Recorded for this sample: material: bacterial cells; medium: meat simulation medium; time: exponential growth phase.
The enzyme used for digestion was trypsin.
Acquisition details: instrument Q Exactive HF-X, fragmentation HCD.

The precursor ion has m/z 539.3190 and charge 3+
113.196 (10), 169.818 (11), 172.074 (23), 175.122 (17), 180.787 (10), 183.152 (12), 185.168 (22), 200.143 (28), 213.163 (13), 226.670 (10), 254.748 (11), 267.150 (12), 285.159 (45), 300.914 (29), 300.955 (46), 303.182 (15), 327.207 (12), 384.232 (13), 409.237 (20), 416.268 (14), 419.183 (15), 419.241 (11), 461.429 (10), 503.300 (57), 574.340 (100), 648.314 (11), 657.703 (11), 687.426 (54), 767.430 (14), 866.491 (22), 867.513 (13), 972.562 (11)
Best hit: NGIVIFDGLLASLQR
Probability correct: 0.99
Mods: none; Molecular formula: C73H122N20O21; Precursor error: +16.0 ppm; Share of listed intensity explained: 57%; From protein: Translation initiation factor IF-2 (infB, A0A1D2K5S3); Location: 719-733; Organism: Brochothrix thermosphacta; Precursor neutral mass: 1614.935 Da
Annotated peaks:
175.12 → y1
303.18 → y2
416.27 → y3
503.30 → y4
574.34 → y5
687.43 → y6
972.56 → y9
172.07 → b2
285.16 → b3
384.23 → b4
267.15 → b3-H2O
185.17 → int. IV-CO
213.16 → int. IV